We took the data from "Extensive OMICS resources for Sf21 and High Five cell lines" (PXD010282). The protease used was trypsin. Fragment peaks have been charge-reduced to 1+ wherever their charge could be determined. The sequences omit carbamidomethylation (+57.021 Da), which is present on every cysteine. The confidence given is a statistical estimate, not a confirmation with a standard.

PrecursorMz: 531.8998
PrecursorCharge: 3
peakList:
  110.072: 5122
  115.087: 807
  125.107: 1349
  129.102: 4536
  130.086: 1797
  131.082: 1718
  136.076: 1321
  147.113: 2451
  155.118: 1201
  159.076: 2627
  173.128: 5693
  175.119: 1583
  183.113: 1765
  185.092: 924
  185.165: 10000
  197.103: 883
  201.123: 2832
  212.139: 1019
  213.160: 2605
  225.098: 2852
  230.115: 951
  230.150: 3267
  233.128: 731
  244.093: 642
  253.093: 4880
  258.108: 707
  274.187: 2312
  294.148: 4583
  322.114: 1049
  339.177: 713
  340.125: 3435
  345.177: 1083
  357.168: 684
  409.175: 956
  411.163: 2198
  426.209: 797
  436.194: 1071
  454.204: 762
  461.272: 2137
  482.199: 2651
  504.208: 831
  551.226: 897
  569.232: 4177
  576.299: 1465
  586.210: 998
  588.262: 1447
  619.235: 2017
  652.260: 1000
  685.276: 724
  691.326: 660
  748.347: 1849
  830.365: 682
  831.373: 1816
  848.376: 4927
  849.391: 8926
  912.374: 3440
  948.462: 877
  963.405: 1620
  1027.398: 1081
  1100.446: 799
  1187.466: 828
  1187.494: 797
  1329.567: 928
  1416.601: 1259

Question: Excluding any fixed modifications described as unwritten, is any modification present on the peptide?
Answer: Yes. Present: oxidation on M13.

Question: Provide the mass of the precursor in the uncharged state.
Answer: 1592.678 Da, i.e. (m/z − 1.00728) × 3.

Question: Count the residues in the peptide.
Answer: It contains 14 residues.

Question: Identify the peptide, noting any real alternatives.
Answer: LSAASHDPYNEDM[+15.9949]K (prob. 99%)

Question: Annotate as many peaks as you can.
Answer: 147.113 [y1]; 294.148 [y2]; 409.175 [y3]; 652.260 [y5]; 912.374 [y7]; 1027.398 [y8]; 201.123 [b2]; 129.102 [y1-H2O]; 130.086 [y1-NH3]; 230.150 [y2-CH4SO]; 345.177 [y3-CH4SO]; 588.262 [y5-CH4SO]; 848.376 [y7-CH4SO]; 963.405 [y8-CH4SO]; 1187.494 [y10-CH4SO]; 1329.567 [y12-CH4SO]; 1416.601 [y13-CH4SO]; 183.113 [b2-H2O]; 173.128 [a2]; 230.115 [int. SAA]; 322.114 [int. SHD-H2O]; 340.125 [int. SHD]; 411.163 [int. ASHD]; 504.208 [int. PYNE]; 619.235 [int. PYNED]; 110.072 [imm H]; 136.076 [imm Y]

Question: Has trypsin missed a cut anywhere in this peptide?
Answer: The peptide contains none.

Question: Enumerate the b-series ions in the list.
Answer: b2.

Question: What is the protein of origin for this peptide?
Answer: Gamma-tubulin complex component (LOC118263664, A0A9R0F6L6, Spodoptera frugiperda), residues 547 to 560 (shared; other genes: 1).

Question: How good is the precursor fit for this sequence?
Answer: m/z (calc) = 531.8998; error = -0.1 ppm.